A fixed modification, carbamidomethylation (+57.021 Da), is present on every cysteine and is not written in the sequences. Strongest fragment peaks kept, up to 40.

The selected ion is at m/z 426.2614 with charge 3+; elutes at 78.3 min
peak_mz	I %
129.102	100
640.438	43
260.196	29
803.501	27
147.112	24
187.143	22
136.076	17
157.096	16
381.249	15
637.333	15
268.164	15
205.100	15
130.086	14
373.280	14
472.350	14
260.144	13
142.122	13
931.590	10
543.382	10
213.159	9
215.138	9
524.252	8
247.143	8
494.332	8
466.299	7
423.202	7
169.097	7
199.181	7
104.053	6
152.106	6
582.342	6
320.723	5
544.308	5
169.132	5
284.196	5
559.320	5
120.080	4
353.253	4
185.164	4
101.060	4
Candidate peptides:
1. LTMKYPAVILK - very strong, 99%
Modified residues: none
Chemical formula: C61H105N13O14S
Bonds covered: 10 of 10
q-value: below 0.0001
Organism: Bacillus atrophaeus
Measured neutral mass: 1275.762 Da
What each peak is:
| m/z | ion |
|---|---|
| 104.053 | immonium M |
| 129.102 | y1-H2O |
| 130.086 | y1-NH3 |
| 136.076 | immonium Y |
| 147.112 | y1 |
| 169.097 | internal-PA |
| 185.164 | internal-VI-CO |
| 187.143 | y3²⁺ |
| 213.159 | internal-VI |
| 215.138 | b2 |
| 260.144 | internal-MK |
| 260.196 | y2 |
| 268.164 | internal-PAV |
| 284.196 | internal-AVI |
| 320.723 | y6²⁺ |
| 373.280 | y3 |
| 381.249 | internal-PAVI |
| 423.202 | internal-MKY |
| 466.299 | y8²⁺ |
| 472.350 | y4 |
| 494.332 | internal-PAVIL |
| 524.252 | internal-TMKY |
| 543.382 | y5 |
| 582.342 | y10²⁺ |
| 637.333 | b5 |
| 640.438 | y6 |
| 803.501 | y7 |
| 931.590 | y8 |

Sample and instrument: Taxonomy: Bacillus atrophaeus ATCC 9372. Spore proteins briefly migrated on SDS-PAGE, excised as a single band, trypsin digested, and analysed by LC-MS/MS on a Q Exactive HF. Recorded for this sample: strain: ATCC 9372; material: spores; extract: SDS-PAGE single band, trypsin digest. The digesting enzyme was trypsin. Run on Q Exactive HF.